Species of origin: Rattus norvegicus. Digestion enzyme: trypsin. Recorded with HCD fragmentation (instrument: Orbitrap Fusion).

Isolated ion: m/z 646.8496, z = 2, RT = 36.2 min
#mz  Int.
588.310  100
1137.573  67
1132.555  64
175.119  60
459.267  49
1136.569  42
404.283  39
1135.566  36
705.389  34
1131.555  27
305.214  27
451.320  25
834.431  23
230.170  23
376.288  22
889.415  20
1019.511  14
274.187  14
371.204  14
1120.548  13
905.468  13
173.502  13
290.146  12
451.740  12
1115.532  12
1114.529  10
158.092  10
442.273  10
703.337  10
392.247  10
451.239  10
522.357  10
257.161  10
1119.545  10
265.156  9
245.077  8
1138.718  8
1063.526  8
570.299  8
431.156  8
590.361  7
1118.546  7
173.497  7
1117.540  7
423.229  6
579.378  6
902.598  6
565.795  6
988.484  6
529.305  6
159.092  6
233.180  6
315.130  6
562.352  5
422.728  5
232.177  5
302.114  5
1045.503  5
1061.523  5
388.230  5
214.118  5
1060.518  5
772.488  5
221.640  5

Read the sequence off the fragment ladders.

A neutral mass of 1291.685 Da follows from the precursor at m/z 646.8496 with charge 2+.

Reading the y ions from the C-terminus, with water plus a proton (19.018) as the start:
y1 175.119: +156.101 = R
y2 274.187: +99.068 = V
y3 388.230: +114.043 = N
y4 459.267: +71.037 = A
y5 588.310: +129.043 = E
y6 703.337: +115.027 = D
y7 889.415: +186.078 = W
Beyond the last y ion, up to the whole peptide (MH+): 403.28 = V with the terminal +304.21

With a proton (1.007) as the starting point, the b ladder from the N-terminus reads:
b1 404.283: +403.276 = V with the terminal +304.21
b2 590.361: +186.078 = W
b3 705.389: +115.028 = D
b4 834.431: +129.042 = E
b5 905.468: +71.037 = A
b6 1019.511: +114.043 = N
Difference between MH+ less water and the last b ion: 255.17 = a mass that would fit R + V

Matched peptide: (tmtpro)-VWDEANVR. Calculated mass: 1291.685 Da.

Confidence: 99%
Explained peaks: 175.119 = y1, 274.187 = y2, 388.230 = y3, 459.267 = y4, 588.310 = y5, 703.337 = y6, 889.415 = y7, 404.283 = b1, 590.361 = b2, 705.389 = b3, 834.431 = b4, 905.468 = b5, 1019.511 = b6, 158.092 = y1-NH3, 257.161 = y2-NH3, 371.204 = y3-NH3, 570.299 = y5-H2O, 376.288 = a1, 214.118 = int NV, 245.077 = int DE, 302.114 = int WD, 315.130 = int EAN, 431.156 = int WDE, 159.092 = immonium W, 305.214 = tag ion